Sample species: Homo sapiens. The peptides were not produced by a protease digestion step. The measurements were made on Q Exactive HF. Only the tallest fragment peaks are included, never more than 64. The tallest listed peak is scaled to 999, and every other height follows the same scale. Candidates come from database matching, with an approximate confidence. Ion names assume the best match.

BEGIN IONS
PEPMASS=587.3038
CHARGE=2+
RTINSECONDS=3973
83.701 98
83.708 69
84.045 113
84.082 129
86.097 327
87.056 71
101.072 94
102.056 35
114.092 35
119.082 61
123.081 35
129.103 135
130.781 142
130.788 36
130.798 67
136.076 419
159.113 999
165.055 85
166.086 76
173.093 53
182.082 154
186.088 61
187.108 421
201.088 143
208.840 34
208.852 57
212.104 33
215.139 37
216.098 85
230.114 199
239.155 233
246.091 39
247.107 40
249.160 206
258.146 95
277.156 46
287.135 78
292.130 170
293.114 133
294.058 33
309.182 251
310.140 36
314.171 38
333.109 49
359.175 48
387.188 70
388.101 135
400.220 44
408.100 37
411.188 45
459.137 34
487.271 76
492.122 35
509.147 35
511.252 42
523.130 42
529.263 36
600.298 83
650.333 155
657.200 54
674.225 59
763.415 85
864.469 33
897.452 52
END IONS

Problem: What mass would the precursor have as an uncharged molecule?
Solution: Evaluating 2 × (m/z − 1.00728) gives 1172.593 Da.

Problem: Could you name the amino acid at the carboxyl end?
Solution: Tyrosine, written Y.

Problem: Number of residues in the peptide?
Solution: Residue count: 9.

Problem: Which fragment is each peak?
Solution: 182.082 = y1+, 310.140 = y2+, 411.188 = y3+, 897.452 = y7+, 277.156 = b2+, 650.333 = b5+, 763.415 = b6+, 864.469 = b7+, 292.130 = y2-H2O+, 293.114 = y2-NH3+, 249.160 = a2+, 359.175 = internal NMI, 487.271 = internal LKNM, 84.045 = immonium Q-NH3, 84.082 = immonium K-NH3, 86.097 = immonium L/I, 87.056 = immonium N, 101.072 = immonium Q, 136.076 = immonium Y

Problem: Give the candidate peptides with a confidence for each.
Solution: YLKNMITQY [99%]

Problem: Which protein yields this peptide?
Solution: Importin-7 (IPO7, O95373), residues 59 to 67.

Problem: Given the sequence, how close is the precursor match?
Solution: The error is +2.6 ppm relative to the theoretical m/z of 587.3023.

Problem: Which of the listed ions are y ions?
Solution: y1, y2, y3 and y7.